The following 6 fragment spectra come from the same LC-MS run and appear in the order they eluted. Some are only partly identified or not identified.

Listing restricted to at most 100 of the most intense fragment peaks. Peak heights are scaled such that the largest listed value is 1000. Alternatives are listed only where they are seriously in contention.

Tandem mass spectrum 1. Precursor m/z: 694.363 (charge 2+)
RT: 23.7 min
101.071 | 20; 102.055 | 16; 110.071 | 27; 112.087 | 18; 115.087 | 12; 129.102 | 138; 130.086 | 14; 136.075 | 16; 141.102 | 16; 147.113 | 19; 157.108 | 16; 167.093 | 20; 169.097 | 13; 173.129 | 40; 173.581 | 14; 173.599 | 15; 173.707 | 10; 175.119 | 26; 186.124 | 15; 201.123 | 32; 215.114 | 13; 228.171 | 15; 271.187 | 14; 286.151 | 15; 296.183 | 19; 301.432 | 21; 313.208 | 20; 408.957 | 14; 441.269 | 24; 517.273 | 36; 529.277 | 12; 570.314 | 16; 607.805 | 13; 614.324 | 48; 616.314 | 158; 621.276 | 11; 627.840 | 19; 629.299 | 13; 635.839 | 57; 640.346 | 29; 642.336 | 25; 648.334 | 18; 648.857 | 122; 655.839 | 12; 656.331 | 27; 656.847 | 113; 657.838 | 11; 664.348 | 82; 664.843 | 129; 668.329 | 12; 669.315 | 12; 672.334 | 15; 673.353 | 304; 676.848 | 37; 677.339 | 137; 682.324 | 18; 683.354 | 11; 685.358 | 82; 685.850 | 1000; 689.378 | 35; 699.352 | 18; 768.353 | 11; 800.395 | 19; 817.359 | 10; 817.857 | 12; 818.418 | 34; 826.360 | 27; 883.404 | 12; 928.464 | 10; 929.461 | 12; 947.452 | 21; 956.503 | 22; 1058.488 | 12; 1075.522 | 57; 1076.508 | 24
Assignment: unidentified

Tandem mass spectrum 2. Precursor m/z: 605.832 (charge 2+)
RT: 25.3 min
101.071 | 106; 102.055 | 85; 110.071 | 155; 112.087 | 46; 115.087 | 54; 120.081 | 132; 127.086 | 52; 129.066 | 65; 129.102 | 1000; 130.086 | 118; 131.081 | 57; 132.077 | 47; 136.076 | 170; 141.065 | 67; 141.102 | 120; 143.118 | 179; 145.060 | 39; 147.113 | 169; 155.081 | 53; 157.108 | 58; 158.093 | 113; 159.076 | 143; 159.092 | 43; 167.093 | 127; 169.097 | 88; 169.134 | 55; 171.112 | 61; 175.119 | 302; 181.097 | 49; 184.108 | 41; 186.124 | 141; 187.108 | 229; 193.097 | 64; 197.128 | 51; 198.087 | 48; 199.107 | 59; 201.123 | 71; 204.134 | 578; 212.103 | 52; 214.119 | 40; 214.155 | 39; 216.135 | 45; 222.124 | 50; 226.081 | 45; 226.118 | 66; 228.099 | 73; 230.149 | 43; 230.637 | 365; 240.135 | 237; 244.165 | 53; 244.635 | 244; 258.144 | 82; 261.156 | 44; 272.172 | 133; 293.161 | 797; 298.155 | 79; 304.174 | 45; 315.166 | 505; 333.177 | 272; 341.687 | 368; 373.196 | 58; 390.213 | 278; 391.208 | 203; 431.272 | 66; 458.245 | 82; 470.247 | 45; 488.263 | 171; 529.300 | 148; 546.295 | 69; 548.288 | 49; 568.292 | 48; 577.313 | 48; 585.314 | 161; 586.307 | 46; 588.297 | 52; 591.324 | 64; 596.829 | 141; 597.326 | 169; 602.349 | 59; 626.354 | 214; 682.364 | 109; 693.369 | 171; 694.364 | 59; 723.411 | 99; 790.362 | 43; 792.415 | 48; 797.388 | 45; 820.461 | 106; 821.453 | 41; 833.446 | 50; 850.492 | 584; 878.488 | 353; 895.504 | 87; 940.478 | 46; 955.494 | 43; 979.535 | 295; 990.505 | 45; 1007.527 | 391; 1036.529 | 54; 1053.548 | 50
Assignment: RFSPPPPVEK(+57.02)
Match probability: 75%
Could also be: none found
Assignments: y1 204.134; y2 333.177; y4 529.300; y5 626.354; y6 723.411; y7 820.461; b2 304.174; b3 391.208; b4 488.263; b5 585.314; b5 2+ 293.161; b6 682.364; b6 2+ 341.687; b7 2+ 390.213; b8 878.488; b9 1007.527; y1-H2O 186.124; y1-NH3 187.108; y2-H2O 315.166; b3-H2O 373.196; b4-H2O 470.247; b5-NH3 568.292; b9-NH3 990.505; a8 850.492; a9 979.535; precursor-H2O 2+ 596.829; precursor-NH3 2+ 597.326; internal PV-CO 169.134; internal PV 197.128; Imm-E 102.055; Imm-R-NH3 112.087; Imm-F 120.081

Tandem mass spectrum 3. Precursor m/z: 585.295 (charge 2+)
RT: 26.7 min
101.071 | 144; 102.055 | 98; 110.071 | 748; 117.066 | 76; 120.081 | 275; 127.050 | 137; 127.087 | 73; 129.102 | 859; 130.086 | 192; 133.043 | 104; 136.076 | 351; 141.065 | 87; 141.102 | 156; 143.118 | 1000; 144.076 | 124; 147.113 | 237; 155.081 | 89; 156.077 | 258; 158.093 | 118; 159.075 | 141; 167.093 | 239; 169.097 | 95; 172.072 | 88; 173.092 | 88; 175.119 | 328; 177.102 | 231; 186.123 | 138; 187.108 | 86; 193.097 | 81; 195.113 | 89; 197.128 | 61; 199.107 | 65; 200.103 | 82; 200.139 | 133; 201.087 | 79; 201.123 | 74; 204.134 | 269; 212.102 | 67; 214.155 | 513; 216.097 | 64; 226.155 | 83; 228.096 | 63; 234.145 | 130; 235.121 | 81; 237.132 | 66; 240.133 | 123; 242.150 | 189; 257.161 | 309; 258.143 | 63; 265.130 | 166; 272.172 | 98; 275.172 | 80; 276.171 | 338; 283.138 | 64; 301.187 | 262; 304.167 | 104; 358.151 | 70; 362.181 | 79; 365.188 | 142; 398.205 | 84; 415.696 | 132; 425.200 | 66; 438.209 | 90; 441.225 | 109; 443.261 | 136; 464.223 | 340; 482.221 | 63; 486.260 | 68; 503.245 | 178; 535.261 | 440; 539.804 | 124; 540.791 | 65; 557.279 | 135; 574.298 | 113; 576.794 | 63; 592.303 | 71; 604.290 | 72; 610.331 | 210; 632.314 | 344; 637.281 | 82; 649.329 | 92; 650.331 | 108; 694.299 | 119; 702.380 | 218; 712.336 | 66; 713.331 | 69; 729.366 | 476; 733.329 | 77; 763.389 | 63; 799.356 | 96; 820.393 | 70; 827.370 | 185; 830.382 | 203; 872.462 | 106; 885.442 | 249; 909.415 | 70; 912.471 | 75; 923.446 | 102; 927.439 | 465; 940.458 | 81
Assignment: FVH(+57.02)PPPPNAH
Match probability: 55%
Could also be: (+57.02)-FVHPPPPNAH (prob. 15%)
These differ only in where the modification sits.
Assignments, assuming the first: y1 156.077; y4 438.209; y5 535.261; y6 632.314; y7 729.366; y7 2+ 365.188; y8 923.446; b3 441.225; y7-NH3 712.336; y9-NH3 2+ 503.245; Imm-H 110.071; Imm-F 120.081

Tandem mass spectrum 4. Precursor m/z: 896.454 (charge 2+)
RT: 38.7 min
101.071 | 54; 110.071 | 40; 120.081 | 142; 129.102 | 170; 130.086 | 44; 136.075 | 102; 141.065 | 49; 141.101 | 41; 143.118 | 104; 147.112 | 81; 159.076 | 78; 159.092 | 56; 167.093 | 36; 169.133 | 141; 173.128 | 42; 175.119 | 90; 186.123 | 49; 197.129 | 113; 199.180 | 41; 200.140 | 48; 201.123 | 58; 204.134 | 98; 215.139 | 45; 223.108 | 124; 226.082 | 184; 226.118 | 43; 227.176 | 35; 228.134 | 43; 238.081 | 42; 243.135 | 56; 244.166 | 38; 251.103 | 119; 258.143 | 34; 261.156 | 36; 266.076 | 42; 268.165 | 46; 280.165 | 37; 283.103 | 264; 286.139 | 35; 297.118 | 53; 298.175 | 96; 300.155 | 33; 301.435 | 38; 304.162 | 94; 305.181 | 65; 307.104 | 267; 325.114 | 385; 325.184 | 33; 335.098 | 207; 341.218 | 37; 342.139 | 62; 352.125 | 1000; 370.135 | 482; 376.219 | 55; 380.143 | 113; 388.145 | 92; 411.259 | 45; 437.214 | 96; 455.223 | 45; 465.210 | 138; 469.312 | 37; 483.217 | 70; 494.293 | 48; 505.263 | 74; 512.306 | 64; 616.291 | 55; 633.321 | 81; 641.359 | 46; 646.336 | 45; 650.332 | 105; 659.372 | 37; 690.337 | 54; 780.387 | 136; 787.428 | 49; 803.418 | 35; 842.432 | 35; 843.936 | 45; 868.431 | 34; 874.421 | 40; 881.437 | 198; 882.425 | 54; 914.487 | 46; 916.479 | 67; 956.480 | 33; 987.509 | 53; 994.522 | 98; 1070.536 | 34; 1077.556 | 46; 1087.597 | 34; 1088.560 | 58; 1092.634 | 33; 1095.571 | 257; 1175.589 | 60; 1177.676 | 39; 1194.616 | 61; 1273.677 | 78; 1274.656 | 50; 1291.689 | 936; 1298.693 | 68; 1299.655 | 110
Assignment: E(+57.02)GGSIPVTLTFQEATGK
Match probability: 55%
Could also be: (+57.02)-EGGSIPVTLTFQEATGK (prob. 15%)
These differ only in where the modification sits.
Assignments, assuming the first: y1 147.112; y2 204.134; y3 305.181; y4 376.219; y5 505.263; y6 633.321; y7 780.387; y8 881.437; y9 994.522; y10 1095.571; y11 1194.616; y12 1291.689; y16 2+ 803.418; b4 388.145; y1-H2O 129.102; y1-NH3 130.086; y2-H2O 186.123; y6-NH3 616.291; y10-H2O 1077.556; y12-H2O 1273.677; y12-NH3 1274.656; b2-H2O 226.082; b3-H2O 283.103; b4-H2O 370.135; b5-H2O 483.217; a1 159.076; internal GSI 258.143; internal SIP-H2O 280.165; internal SIP 298.175; internal IPVT 411.259; internal PVTLT 512.306; internal PVTLTF 659.372; Imm-Q 101.071; Imm-F 120.081

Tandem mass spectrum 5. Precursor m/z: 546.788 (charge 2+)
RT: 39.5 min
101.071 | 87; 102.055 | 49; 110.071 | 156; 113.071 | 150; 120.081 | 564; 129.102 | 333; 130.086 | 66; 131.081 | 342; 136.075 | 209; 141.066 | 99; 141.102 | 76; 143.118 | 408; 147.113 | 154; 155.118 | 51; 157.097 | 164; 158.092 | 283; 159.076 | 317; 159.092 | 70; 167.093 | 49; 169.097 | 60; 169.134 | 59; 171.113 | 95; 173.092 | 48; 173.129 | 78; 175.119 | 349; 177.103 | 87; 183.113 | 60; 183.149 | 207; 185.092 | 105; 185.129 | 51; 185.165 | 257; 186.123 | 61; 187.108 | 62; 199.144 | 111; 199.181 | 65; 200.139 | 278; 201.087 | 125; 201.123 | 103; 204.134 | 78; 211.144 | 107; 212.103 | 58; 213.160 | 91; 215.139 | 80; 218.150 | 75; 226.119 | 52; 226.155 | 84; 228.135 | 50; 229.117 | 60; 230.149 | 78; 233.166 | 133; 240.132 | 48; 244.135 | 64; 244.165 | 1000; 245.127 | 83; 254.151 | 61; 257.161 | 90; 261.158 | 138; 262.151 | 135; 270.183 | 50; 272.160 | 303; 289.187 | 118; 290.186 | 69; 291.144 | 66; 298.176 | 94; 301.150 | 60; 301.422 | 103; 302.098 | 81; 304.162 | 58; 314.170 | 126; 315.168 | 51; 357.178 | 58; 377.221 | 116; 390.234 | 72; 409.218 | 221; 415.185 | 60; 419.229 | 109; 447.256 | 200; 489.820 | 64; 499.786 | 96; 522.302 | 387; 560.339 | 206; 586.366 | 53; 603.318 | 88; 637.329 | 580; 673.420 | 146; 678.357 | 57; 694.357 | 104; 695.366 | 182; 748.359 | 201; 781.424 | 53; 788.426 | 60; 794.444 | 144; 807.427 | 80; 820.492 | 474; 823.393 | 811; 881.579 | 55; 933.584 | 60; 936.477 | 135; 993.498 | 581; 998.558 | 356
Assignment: VGIE(+57.02)DIFSR
Match probability: 70%
Could also be: none found
Assignments: y1 175.119; y2 262.151; y3 409.218; y4 522.302; y5 637.329; y6 823.393; y7 936.477; y8 993.498; b2 157.097; b3 270.183; y1-NH3 158.092; y2-NH3 245.127; a2 129.102; internal GIE(+57.02) 357.178; internal IE(+57.02)D 415.185; Imm-F 120.081

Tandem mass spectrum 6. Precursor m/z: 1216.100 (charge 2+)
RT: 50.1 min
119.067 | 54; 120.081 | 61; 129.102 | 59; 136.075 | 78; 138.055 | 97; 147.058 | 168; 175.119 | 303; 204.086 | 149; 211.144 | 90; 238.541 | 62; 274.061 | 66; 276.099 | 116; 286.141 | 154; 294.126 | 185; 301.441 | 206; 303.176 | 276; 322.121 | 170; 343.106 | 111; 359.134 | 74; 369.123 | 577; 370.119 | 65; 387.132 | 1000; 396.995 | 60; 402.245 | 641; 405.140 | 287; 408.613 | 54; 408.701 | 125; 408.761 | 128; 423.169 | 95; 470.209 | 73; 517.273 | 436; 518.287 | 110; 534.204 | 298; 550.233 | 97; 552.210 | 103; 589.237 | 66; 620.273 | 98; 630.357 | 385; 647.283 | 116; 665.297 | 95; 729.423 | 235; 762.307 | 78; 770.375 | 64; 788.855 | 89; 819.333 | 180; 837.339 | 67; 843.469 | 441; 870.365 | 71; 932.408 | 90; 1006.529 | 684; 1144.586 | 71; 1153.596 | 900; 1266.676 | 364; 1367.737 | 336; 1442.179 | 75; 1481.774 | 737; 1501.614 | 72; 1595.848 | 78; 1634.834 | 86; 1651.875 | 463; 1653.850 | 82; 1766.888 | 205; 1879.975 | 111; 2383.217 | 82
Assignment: (+43.01)-ETMFLDGLNTLFYNVLDVQR
Match probability: 50%
Could also be: none found
Assignments: y1 175.119; y2 303.176; y3 402.245; y4 517.273; y5 630.357; y6 729.423; y7 843.469; y8 1006.529; y9 1153.596; y10 1266.676; y11 1367.737; y12 1481.774; y14 1651.875; y15 1766.888; y16 1879.975; b3 405.140; b4 552.210; b5 665.297; b7 837.339; y14-NH3 1634.834; b3-H2O 387.132; b4-H2O 534.204; b5-H2O 647.283; b6-H2O 762.307; b7-H2O 819.333; b8-H2O 932.408; internal LDG 286.141; Imm-F 120.081; Imm-Y 136.075

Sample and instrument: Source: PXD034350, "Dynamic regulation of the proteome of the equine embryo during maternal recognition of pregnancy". The sample was prepared from Equus caballus. Conditions of this sample: material: embryo (conceptus). The sample was digested using trypsin. MS/MS on Q Exactive HF, fragmentation by HCD.